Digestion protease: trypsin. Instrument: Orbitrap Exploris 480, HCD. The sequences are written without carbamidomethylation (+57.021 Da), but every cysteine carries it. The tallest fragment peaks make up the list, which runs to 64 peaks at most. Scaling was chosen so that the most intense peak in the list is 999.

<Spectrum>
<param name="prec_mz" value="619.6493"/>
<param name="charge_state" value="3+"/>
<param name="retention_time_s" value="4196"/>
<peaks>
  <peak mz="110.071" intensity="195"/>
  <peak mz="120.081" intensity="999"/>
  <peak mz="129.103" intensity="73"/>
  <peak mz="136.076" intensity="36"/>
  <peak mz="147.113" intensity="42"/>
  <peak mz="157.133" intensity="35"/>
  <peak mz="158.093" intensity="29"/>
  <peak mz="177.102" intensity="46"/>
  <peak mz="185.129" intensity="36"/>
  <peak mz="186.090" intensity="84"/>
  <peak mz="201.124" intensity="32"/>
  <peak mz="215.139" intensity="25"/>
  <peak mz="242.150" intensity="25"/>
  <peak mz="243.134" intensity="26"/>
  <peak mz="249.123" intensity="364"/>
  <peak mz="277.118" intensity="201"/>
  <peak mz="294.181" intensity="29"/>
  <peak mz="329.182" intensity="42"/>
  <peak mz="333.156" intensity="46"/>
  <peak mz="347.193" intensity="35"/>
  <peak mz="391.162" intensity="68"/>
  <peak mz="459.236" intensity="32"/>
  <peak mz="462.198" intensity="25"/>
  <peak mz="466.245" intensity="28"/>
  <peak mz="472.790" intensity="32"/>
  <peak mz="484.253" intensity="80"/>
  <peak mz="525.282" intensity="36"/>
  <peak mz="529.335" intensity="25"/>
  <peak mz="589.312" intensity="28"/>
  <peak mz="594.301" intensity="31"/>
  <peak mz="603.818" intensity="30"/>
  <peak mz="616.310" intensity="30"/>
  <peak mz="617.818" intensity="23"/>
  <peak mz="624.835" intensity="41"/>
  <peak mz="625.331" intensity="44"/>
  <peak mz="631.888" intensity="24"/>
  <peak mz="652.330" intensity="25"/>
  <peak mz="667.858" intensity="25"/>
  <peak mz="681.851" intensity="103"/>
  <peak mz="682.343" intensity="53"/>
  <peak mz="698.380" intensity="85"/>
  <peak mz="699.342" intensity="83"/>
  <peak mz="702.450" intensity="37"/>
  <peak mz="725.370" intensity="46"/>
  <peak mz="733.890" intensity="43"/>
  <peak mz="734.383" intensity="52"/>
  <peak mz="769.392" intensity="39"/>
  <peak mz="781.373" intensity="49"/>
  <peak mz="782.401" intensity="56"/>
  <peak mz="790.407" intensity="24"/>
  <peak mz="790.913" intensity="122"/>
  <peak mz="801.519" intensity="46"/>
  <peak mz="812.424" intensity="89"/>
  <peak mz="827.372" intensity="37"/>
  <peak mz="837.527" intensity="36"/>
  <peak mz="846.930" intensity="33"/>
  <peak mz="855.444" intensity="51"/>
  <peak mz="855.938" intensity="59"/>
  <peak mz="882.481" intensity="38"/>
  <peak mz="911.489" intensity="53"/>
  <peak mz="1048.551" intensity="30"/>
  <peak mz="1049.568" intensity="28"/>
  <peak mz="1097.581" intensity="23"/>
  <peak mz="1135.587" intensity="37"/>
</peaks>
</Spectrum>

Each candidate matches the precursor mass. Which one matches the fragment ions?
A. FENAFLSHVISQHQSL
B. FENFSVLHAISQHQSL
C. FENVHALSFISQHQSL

The answer is A, FENAFLSHVISQHQSL. Matched b and y fragment ions: 15 for A, 9 for B and 9 for C.

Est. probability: 99%
Peak assignments: immonium F = 120.08; a2 = 249.12; b2 = 277.12; immonium H = 110.07; y14^2+ = 790.91; y7 = 812.42; y12^2+ = 698.38; y6 = 699.34; y4 = 484.25; b3 = 391.16; y15^2+ M+1 = 855.94; y14-NH3^2+ = 782.40; y8 = 911.49; y15^2+ = 855.44; internal NAF = 333.16; y13-NH3^2+ = 725.37; y11^2+ M+1 = 625.33; y13^2+ = 733.89; y3-H2O = 329.18; y11^2+ = 624.84; y10 = 1135.59; y3 = 347.19; y15-NH3^2+ = 846.93; y2-H2O = 201.12; y5-H2O = 594.30; y9 = 1048.55; y4-H2O = 466.25; b4 = 462.20